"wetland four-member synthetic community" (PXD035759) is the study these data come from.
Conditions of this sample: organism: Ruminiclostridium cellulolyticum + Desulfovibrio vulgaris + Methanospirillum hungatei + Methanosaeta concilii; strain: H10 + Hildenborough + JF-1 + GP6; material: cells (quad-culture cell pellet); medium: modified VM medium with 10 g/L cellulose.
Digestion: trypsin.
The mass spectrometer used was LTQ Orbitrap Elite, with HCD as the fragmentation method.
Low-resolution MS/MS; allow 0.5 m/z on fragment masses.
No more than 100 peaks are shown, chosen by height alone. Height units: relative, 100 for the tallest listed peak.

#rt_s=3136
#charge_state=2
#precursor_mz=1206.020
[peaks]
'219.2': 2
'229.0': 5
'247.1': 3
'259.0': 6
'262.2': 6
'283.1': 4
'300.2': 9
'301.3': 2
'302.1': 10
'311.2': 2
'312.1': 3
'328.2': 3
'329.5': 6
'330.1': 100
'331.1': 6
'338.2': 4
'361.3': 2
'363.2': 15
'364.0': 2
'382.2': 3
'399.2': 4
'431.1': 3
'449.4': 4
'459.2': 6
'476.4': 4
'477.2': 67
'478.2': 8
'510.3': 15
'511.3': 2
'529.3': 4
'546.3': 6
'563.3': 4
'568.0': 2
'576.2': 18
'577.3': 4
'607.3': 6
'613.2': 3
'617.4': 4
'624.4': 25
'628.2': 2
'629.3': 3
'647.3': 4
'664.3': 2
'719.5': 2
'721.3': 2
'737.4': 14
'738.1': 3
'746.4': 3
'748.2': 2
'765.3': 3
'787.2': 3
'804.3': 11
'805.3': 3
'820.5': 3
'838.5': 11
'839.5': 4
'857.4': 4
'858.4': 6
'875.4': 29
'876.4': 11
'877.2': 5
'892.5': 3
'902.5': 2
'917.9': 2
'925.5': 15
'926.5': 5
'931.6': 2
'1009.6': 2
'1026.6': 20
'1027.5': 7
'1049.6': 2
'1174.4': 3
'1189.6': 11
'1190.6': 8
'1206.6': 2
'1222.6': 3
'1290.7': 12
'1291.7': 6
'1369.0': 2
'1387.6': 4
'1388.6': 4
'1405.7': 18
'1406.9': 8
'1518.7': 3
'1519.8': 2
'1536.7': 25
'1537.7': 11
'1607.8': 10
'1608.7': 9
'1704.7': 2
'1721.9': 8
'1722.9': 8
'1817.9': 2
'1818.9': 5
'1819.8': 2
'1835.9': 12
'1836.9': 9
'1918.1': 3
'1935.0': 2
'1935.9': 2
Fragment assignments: 262.2 y2 | 363.2 y3 | 510.3 y4 | 624.4 y5 | 737.4 y6 | 838.5 y7 | 925.5 y8 | 1026.6 y9 | 1189.6 y10 | 1290.7 y11 | 1405.7 y12 | 1536.7 y13 | 1607.8 y14 | 1721.9 y15 | 1835.9 y16 | 1935.0 y17 | 259.0 b2 | 330.1 b3 | 477.2 b4 | 576.2 b5 | 804.3 b7 | 875.4 b8 | 1222.6 b11 | 607.3 y5-17 | 719.5 y6-18 | 820.5 y7-18 | 1009.6 y9-17 | 1518.7 y13-18 | 1704.7 y15-17 | 1817.9 y16-18 | 312.1 b3-18 | 459.2 b4-18 | 857.4 b8-18 | 858.4 b8-17 | 302.1 a3 | 364.0 y3 iso1 | 478.2 b4 iso1 | 511.3 y4 iso1 | 577.3 b5 iso1 | 805.3 b7 iso1 | 839.5 y7 iso1 | 876.4 b8 iso1 | 926.5 y8 iso1 | 1027.5 y9 iso1 | 1190.6 y10 iso1 | 1291.7 y11 iso1 | 1406.9 y12 iso1 | 1537.7 y13 iso1 | 1608.7 y14 iso1 | 1722.9 y15 iso1 | 1836.9 y16 iso1 | 1935.9 y17 iso1
Likeliest peptide: (fo)-DDAFVNNAMDTYTSTLNFTDK
How sure: 0.90
PTMs: formylation on the N-terminus
Bond coverage: 18 of 20
Protein match: SLH domain-containing protein (Ccel_3398, B8I1Q1)
Protein's organism: Ruminiclostridium cellulolyticum
Measured neutral mass: 2410.025 Da
Residues whose order the peaks leave open: D1-D2, D20-K21